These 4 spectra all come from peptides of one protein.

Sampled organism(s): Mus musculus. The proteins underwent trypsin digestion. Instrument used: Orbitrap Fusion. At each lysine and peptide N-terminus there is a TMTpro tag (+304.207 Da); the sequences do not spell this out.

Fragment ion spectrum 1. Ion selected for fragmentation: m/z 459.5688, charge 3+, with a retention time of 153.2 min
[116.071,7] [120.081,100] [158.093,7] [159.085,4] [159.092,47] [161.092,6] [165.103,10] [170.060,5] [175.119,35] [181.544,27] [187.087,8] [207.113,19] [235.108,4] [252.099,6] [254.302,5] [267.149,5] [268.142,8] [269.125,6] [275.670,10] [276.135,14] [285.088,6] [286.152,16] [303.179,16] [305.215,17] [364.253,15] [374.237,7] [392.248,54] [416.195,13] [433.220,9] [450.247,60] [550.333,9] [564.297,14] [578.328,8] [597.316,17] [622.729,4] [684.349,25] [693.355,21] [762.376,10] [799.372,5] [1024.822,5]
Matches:
1. SWDSFFQR | 99%
Identified fragments:
120.081,imm. F
158.093,y1-NH3
159.092,imm. W
175.119,y1
207.113,internal SF-CO
235.108,internal SF
276.135,internal FQ
286.152,y2-NH3
303.179,y2
305.215,whole tag
364.253,a1
392.248,b1
433.220,y3-NH3
450.247,y3
550.333,a2
578.328,b2
597.316,y4
684.349,y5
693.355,b3
762.376,b4-H2O
799.372,y6

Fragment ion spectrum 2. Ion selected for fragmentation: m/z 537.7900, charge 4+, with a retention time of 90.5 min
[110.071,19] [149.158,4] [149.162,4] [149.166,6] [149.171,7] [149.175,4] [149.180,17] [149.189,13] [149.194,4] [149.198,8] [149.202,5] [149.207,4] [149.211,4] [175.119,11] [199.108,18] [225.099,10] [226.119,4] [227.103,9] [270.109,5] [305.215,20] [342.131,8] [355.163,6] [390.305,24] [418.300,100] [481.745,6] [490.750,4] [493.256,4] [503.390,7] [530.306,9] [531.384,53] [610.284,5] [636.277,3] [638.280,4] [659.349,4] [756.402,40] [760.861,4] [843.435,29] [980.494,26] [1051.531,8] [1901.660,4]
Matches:
1. LIPEDGPAAHSPEQVQR | 99%
Identified fragments:
110.071,imm. H
175.119,y1
199.108,internal PE-CO
225.099,internal HS
226.119,internal GPA
227.103,internal PE
270.109,internal DGP
305.215,whole tag
342.131,internal PED
355.163,internal PEQ
390.305,a1
418.300,b1
481.745,y8-H2O++
490.750,y8++
503.390,a2
530.306,y4
531.384,b2
659.349,y5
756.402,y6
760.861,y14++
843.435,y7
980.494,y8
1051.531,y9

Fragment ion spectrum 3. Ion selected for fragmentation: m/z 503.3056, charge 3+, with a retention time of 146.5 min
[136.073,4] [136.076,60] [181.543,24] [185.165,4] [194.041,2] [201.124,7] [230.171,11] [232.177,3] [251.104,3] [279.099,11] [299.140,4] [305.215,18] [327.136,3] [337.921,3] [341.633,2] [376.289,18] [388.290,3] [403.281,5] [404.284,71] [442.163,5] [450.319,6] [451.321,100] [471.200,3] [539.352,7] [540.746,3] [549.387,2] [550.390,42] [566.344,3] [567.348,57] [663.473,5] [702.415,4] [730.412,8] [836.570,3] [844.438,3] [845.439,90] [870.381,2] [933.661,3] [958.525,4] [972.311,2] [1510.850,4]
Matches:
1. VYYDLVK | 99%
Identified fragments:
136.076,imm. Y
251.104,internal YD-CO
279.099,internal YD
299.140,internal YY-CO
305.215,whole tag
327.136,internal YY
376.289,a1
404.284,b1
442.163,internal YYD
451.321,y1
539.352,a2
550.390,y2
567.348,b2
663.473,y3
702.415,a3
730.412,b3
845.439,b4
958.525,b5

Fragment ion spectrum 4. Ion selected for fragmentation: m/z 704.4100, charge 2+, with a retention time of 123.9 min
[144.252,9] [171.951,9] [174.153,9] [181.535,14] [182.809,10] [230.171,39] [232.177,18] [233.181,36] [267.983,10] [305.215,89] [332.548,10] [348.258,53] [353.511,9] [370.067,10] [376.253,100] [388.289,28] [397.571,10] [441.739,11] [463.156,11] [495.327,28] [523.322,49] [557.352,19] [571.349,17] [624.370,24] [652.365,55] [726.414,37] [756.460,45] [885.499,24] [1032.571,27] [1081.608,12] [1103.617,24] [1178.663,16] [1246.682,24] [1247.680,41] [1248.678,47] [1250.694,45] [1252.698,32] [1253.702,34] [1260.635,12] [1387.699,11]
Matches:
1. AFEGKTF | 95%
Identified fragments:
305.215,whole tag
348.258,a1
376.253,b1
495.327,a2
523.322,b2
571.349,b5++
624.370,a3
652.365,b3
756.460,y4
885.499,y5
1032.571,y6

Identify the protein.
2-oxoglutarate dehydrogenase-like, mitochondrial (Ogdhl, E9Q7L0).

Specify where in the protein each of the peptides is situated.
SWDSFFQR (69-76), LIPEDGPAAHSPEQVQR (889-905), VYYDLVK (913-919), AFEGKTF (1023-1029).

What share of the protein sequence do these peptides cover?
Together they cover 39 out of 1029 residues (4%).